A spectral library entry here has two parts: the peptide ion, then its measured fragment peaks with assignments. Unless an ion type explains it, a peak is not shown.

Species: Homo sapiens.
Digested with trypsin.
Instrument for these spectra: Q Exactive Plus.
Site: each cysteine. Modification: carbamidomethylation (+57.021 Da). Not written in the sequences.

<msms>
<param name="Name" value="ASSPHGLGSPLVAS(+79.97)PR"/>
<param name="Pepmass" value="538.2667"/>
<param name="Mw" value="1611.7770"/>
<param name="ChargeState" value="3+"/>
<mass_to_charge>175.1186 183.1488 211.1439 235.1192 272.1712 305.1386 341.1914 361.2234 412.2292 437.2132 510.2068 511.2976 609.2729 624.3789 707.3475 721.4334 722.3525 776.3651 794.3790 1004.5161</mass_to_charge>
<intensity>23 17 14 4 50 3 5 4 76 8 12 100 28 31 10 11 8 40 35 16</intensity>
<assignment>"y1" "internal PL-CO" "internal PL" "internal PH" "y2" "y5++" "y3-H3PO4" "y7-H3PO4++" "y4-H3PO4" "b10-H2O++" "y4" "y5-H3PO4" "y5" "y6-H3PO4" "b8" "y7-H3PO4" "y6" "b9-H2O" "b9" "b11"</assignment>
</msms>
Confidence: secure, 99%

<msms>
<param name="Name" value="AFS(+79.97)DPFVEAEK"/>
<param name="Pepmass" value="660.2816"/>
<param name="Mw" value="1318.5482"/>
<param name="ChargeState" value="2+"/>
<mass_to_charge>120.0808 130.0853 147.1126 191.1175 219.1124 245.1272 258.1451 344.1971 347.1908 403.1578 410.2138 458.2207 473.2374 476.2312 575.3007 575.7769 722.3737 819.4200</mass_to_charge>
<intensity>100 9 12 41 22 9 7 7 12 9 7 8 7 29 13 13 14 82</intensity>
<assignment>"immonium F" "y1-NH3" "y1" "a2" "b2" "internal PF" "y2-H2O" "internal PFV" "y3" "b4-H3PO4" "y7++" "y4-H2O" "internal PFVE" "y4" "y5" "y10-H3PO4++" "y6" "y7"</assignment>
</msms>
Confidence: secure, 99%

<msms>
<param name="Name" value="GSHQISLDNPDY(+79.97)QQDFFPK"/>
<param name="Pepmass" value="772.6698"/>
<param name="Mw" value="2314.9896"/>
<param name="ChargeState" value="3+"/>
<mass_to_charge>120.0808 129.1021 130.0839 147.1122 173.1281 185.0917 201.1229 213.0863 216.0430 226.1538 230.0773 244.1649 264.1086 266.1227 282.1184 391.2328 410.1765 456.1154 523.2631 538.3005 584.1744 592.2810 610.2911 653.3264 673.7697 682.7792 705.3655 781.3849 827.2614 838.4053 952.4411 1152.4707</mass_to_charge>
<intensity>18 23 4 17 11 3 10 17 9 19 3 100 3 12 14 27 43 21 32 21 12 13 17 13 9 68 11 16 8 19 30 18</intensity>
<assignment>"immonium F" "y1-H2O" "y1-NH3" "y1" "internal IS-CO" "internal PD-CO" "internal IS" "internal PD" "immonium Y(ph)" "y2-H2O" "internal DN" "y2" "b3-H2O" "internal HQ" "b3" "y3" "b4" "internal PDY(+79.97)" "b5" "y4" "internal PDY(+79.97)Q" "b6-H2O" "b6" "y5" "y10-H2O++" "y10++" "b7-H2O" "y6" "internal PDY(+79.97)QQD" "b8" "b9" "y8"</assignment>
</msms>
Confidence: secure, 99%

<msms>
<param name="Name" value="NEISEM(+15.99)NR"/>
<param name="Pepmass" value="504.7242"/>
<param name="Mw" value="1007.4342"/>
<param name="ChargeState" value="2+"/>
<mass_to_charge>175.1181 216.0977 226.0817 244.0919 289.1607 357.1761 565.2389 588.2722 652.2693 701.3547 765.3528</mass_to_charge>
<intensity>26 51 34 54 8 17 15 100 84 88 51</intensity>
<assignment>"y1" "a2" "b2-H2O" "b2" "y2" "b3" "y4" "y5-CH4SO" "y5" "y6-CH4SO" "y6"</assignment>
</msms>
Confidence: secure, 99%

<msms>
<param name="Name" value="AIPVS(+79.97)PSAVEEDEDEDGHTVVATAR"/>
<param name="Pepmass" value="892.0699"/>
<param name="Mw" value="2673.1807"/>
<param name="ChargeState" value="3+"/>
<mass_to_charge>157.1331 175.1183 347.2034 355.1986 364.1254 418.2397 447.2534 517.3080 616.3776 700.3246 717.4240 757.8421 854.4813 886.8801 911.5042 936.4060 971.9272 1063.9692 1098.4883</mass_to_charge>
<intensity>27 20 7 6 59 26 6 60 33 18 66 11 11 46 33 34 31 100 21</intensity>
<assignment>"a2" "y1" "y3" "internal PSAV" "internal PVS(+79.97)" "y4" "y9-H2O++" "y5" "y6" "y13++" "y7" "y14++" "y8" "y16++" "y9" "y17++" "y18++" "y20++" "y21-H3PO4++"</assignment>
</msms>
Confidence: secure, 98%